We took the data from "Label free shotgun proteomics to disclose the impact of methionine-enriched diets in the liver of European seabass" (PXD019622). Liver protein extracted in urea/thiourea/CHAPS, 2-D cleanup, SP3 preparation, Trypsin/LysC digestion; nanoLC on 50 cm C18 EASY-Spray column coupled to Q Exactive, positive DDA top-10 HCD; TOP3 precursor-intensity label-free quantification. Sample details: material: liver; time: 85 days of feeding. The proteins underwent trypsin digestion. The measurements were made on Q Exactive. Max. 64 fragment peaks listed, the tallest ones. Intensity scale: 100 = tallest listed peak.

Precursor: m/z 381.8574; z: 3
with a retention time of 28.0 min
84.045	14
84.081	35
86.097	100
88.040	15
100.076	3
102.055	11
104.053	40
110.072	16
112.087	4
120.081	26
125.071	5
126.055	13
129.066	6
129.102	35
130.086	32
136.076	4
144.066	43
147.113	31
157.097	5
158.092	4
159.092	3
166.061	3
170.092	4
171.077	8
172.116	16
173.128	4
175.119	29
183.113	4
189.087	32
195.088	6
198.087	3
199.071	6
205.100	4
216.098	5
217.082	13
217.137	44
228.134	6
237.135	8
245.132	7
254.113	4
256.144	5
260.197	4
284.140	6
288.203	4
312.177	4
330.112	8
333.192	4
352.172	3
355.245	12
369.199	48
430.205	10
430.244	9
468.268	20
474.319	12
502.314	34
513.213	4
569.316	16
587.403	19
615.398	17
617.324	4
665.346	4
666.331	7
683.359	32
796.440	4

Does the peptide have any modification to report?
No reportable modification.

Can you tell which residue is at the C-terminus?
R (arginine).

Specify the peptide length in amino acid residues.
It has 10 residues.

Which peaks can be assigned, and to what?
* 175.12 = y1 +R
* 312.18 = y2 +H
* 369.20 = y3 +G
* 468.27 = y4 +V
* 569.32 = y5 +T
* 683.36 = y6 +N
* 796.44 = y7 +I
* 217.08 = b2 +DT
* 158.09 = y1-NH3
* 352.17 = y3-NH3
* 665.35 = y6-H2O
* 666.33 = y6-NH3
* 199.07 = b2-H2O
* 330.11 = b3-H2O
* 88.04 = a1
* 189.09 = a2
* 129.10 = int. VG-CO
* 157.10 = int. VG
* 195.09 = int. GH
* 198.09 = int. NT-H2O
* 216.10 = int. NT
* 217.14 = int. MI-CO
* 228.13 = int. IN
* 245.13 = int. MI
* 86.10 = L/I immonium
* 104.05 = M immonium
* 110.07 = H immonium
* 112.09 = R-NH3 immonium

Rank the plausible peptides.
1. DTMINTVGHR	99%